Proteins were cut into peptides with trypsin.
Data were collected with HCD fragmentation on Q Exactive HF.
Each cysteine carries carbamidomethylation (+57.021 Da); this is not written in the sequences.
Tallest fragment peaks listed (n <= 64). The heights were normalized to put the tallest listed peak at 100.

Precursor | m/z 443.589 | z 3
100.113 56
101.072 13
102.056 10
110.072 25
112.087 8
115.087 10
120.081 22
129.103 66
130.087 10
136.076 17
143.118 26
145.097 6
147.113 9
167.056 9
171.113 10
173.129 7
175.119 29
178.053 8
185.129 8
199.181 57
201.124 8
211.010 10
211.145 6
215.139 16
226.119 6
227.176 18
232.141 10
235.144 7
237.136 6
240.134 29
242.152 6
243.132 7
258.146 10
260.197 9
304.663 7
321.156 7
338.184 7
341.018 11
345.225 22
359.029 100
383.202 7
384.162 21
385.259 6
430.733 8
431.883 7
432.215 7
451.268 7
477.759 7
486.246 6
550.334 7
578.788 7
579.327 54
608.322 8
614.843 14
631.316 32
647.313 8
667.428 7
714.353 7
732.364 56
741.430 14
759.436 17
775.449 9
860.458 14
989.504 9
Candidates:
1. ILIEKTGGGDGLR - 99%
Formula: C57H101N17O19; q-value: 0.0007
Labelled peaks: 175.119 [y1] | 345.225 [y3] | 631.316 [y7] | 732.364 [y8] | 860.458 [y9] | 430.733 [y9^2] | 989.504 [y10] | 227.176 [b2] | 714.353 [y8-18] | 486.246 [y10-18^2] | 199.181 [a2] | 102.056 [immonium E] | 112.087 [immonium R-17]